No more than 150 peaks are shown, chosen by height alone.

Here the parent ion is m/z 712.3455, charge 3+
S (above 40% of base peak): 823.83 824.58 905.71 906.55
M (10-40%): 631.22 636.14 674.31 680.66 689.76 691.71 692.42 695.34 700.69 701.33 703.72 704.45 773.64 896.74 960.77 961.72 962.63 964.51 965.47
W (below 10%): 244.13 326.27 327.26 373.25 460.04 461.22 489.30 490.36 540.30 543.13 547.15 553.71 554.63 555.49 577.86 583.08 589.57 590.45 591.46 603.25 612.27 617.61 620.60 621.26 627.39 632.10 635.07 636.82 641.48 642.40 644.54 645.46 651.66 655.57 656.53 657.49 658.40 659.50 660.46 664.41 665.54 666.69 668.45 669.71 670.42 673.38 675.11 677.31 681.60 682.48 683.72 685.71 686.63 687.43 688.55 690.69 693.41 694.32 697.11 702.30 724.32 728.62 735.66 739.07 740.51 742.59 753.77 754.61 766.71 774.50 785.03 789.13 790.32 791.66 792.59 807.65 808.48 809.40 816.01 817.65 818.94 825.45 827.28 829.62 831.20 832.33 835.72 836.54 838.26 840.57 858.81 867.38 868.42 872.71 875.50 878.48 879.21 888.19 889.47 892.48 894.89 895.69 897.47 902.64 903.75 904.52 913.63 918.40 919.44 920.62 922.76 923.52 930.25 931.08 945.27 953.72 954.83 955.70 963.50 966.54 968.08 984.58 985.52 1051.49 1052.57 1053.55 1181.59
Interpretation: DPIYTYNNPHIFISNNGR (very strong, 99%)
Molecular formula: C96H139N27O29
Bond coverage: 7 of 17
Protein: Contactin (A0A8W8NK61)
Location: 357-374
Neutral mass: 2134.015 Da
Matched peaks: 920.62 = y8; 691.71 = y12++; 773.64 = y13++; 823.83 = y14++; 905.71 = y15++; 674.31 = y17+++; 326.27 = b3; 489.30 = b4; 867.38 = b7; 964.51 = b8-NH3; 490.36 = b4 isotope

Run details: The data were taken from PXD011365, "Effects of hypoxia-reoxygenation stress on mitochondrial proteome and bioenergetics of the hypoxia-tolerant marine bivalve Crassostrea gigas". The sample was sourced from Magallana gigas. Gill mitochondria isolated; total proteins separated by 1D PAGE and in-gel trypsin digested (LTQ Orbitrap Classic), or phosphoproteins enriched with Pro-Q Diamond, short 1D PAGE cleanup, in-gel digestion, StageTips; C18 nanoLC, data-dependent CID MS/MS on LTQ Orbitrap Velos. Sample conditions: material: gill mitochondria; extract: phosphoprotein-enriched mitochondrial proteins. The peptides come from proteins digested with trypsin. Expect fragment mass errors of up to 0.5 m/z.